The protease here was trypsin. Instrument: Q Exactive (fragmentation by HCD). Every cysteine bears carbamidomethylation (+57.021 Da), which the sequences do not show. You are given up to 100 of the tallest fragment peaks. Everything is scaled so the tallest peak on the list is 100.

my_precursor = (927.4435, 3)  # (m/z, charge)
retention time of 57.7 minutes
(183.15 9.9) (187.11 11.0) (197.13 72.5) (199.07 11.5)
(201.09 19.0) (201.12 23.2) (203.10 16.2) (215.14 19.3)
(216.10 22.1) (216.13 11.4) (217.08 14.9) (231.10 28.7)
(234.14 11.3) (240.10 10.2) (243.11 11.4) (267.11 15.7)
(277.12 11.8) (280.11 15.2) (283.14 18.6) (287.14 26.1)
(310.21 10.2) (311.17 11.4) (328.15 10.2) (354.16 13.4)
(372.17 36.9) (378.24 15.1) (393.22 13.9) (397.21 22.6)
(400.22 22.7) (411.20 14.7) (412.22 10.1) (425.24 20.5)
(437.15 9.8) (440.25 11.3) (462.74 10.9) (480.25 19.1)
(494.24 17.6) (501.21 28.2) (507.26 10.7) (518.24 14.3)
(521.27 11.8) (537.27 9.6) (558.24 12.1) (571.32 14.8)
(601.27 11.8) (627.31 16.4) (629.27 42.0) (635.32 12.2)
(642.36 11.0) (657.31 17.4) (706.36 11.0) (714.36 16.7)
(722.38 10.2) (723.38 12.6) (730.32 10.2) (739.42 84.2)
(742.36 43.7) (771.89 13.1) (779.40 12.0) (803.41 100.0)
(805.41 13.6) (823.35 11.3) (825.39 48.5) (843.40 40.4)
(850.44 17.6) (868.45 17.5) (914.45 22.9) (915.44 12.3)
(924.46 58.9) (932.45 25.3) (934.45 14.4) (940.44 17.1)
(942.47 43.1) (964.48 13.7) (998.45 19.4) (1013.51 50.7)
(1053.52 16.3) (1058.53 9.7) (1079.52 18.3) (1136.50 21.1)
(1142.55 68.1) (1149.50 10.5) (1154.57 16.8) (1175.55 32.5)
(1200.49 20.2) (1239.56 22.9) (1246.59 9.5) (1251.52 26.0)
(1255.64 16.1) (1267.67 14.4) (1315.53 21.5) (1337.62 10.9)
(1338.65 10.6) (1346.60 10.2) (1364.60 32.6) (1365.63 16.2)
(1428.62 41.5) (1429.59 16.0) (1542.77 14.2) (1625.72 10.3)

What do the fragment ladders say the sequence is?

The 3+ precursor at m/z 927.4435 corresponds to a neutral mass of 2779.309 Da.

y ions in order from the C-terminus, measured from water plus a proton (19.018):
y? 393.22: +374.20 = an unread stretch
y? 521.27: +128.05 = Q
y? 635.32: +114.05 = N
y? 706.36: +71.04 = A
y? 803.41: +97.05 = P
y? 932.45: +129.04 = E
y? 1079.52: +147.07 = F
y? 1239.56: +160.04 = C(+57.02)
From the last y ion to the whole peptide (MH+): 1540.76 = an unread stretch

Reading from the N-terminal end, the b series starts at a proton (1.007):
b? 372.17: +371.16 = an unread stretch
b? 501.21: +129.04 = E
b? 629.27: +128.06 = Q
b? 742.36: +113.09 = L/I
b? 843.40: +101.04 = T
b? 942.47: +99.07 = V
b? 1013.51: +71.04 = A
b? 1142.55: +129.04 = E
b? 1255.64: +113.09 = L/I

From b 1255.64, y 1239.56 and the neutral mass: 286.12 = an unread stretch

Putting the steps together: [gap 371.16]EQLTVAEL[gap 286.12]CFEPANQ[gap 374.20]. This is not a full sequence. L is written for L/I.

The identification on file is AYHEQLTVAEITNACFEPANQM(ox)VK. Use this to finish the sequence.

371.16 = AYH (calculated 371.159)
286.12 = TNA (calculated 286.128)
374.20 = M(ox)VK (calculated 374.199)
The peptide's calculated mass is 2779.295 Da.

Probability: 99%
Labelled peaks: 393.22 = y(3), 521.27 = y(4), 635.32 = y(5), 706.36 = y(6), 803.41 = y(7), 932.45 = y(8), 1079.52 = y(9), 1239.56 = y(10), 372.17 = b(3), 501.21 = b(4), 629.27 = b(5), 742.36 = b(6), 843.40 = b(7), 942.47 = b(8), 1013.51 = b(9), 507.26 = b(9)^2, 1142.55 = b(10), 1255.64 = b(11), 571.32 = y(5)-CH4SO, 642.36 = y(6)-CH4SO, 739.42 = y(7)-CH4SO, 868.45 = y(8)-CH4SO, 914.45 = y(8)-H2O, 915.44 = y(8)-NH3, 1175.55 = y(10)-CH4SO, 1246.59 = y(11)-CH4SO, 354.16 = b(3)-H2O, 825.39 = b(7)-H2O, 924.46 = b(8)-H2O, 462.74 = b(8)-H2O^2, 601.27 = a(5), 714.36 = a(6), 283.14 = internal PAN, 287.14 = internal TNA, 400.22 = internal ITNA, 411.20 = internal PANQ, 437.15 = internal CFE, 558.24 = internal YHEQ, 657.31 = internal PANQM(ox)V